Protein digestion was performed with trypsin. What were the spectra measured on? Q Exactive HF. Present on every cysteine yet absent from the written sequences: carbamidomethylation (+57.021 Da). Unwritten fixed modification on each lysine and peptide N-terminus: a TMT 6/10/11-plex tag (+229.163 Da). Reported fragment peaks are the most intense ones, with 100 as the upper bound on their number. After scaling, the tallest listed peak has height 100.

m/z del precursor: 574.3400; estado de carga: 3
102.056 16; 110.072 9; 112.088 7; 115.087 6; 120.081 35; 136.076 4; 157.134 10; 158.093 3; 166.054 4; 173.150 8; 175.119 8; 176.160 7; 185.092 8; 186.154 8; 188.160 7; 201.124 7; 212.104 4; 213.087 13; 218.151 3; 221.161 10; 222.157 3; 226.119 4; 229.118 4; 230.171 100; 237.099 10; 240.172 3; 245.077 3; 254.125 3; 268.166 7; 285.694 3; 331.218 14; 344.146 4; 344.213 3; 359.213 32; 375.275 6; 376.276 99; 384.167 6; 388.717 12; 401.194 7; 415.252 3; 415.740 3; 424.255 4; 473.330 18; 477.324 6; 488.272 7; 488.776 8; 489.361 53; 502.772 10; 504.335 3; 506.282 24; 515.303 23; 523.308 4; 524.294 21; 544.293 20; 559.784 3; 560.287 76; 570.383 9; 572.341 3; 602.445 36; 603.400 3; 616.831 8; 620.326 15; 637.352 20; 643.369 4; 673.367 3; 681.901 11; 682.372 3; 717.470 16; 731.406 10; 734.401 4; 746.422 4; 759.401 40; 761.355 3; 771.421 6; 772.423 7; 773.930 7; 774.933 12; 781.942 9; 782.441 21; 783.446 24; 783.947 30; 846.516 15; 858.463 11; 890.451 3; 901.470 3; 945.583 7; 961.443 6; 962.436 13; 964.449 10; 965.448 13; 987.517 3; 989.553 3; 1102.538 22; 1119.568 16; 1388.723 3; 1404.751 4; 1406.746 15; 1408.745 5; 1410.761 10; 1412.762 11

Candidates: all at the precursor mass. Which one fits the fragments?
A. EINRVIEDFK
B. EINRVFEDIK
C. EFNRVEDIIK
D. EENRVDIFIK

C = EFNRVEDIIK. Matched b and y ions by option: 4 for A, 6 for B, 16 for C and 6 for D.

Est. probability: 99%
Peak identities: 376.276 y1+ | 489.361 y2+ | 602.445 y3+ | 717.470 y4+ | 846.516 y5+ | 945.583 y6+ | 681.901 y9++ | 359.213 b1+ | 506.282 b2+ | 620.326 b3+ | 388.717 b4++ | 502.772 b6++ | 1119.568 b7+ | 560.287 b7++ | 616.831 b8++ | 673.367 b9++ | 415.252 y5-NH3++ | 488.272 b2-H2O+ | 759.401 b4-NH3+ | 858.463 b5-NH3+ | 987.517 b6-NH3+ | 1102.538 b7-NH3+ | 331.218 a1+ | 201.124 internal VE-CO | 229.118 internal VE | 245.077 internal ED | 344.146 internal VED | 102.056 imm(E) | 112.088 imm(R-NH3) | 120.081 imm(F) | 230.171 cleaved tag